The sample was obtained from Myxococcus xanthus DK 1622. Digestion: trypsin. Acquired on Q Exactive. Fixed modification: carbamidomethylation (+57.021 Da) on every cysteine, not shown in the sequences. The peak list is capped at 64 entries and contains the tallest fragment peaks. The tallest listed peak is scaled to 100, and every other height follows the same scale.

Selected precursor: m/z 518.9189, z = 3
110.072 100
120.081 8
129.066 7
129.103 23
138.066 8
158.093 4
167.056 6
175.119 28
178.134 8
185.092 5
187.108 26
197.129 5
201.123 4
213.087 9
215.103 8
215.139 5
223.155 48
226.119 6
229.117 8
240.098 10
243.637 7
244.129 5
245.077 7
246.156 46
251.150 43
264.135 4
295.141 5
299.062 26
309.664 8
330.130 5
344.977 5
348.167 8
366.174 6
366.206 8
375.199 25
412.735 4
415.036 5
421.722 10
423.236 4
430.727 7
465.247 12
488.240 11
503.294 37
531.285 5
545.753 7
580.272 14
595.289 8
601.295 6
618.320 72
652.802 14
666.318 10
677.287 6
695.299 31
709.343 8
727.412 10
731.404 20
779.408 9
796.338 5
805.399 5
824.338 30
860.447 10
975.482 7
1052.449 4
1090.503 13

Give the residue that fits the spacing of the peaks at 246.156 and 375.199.
Subtraction gives 129.043, which matches the residue mass of glutamate (E) (129.043).

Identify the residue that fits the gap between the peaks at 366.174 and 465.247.
The distance between the peaks is 99.073, which fits the residue mass of valine (V), 99.068.

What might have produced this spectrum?
  HLDVDDEIDKEAR (prob. 0.99)

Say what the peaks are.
{"immonium H": 110.07, "y1-NH3+": 158.09, "y1+": 175.12, "int(DV-CO)": 187.11, "int(LD-CO)": 201.12, "int(DV)": 215.10, "a2+": 223.16, "int(LD)": 229.12, "y4-NH3++": 243.64, "int(DK)": 244.13, "int(DE)": 245.08, "y2+": 246.16, "b2+": 251.15, "y5++": 309.66, "int(DVD)": 330.13, "b3-H2O+": 348.17, "b3+": 366.17, "y6++": 366.21, "y3+": 375.20, "y7-H2O++": 421.72, "y7++": 430.73, "b4+": 465.25, "y8++": 488.24, "y4+": 503.29, "y9++": 545.75, "b5+": 580.27, "y10++": 595.29, "y5-NH3+": 601.30, "y5+": 618.32, "y11++": 652.80, "b6-H2O+": 677.29, "b6+": 695.30, "y12++": 709.34, "y6+": 731.40, "b7+": 824.34, "y7+": 860.45, "y8+": 975.48, "b9+": 1052.45, "y9+": 1090.50}

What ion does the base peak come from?
That's immonium H at m/z 110.072, in other words the immonium ion of histidine.

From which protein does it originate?
DUF507 domain-containing protein (MXAN_2634, Q1D920), residues 129 to 141.

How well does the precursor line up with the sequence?
Referenced to the computed m/z of 518.9180, the error is +1.7 ppm.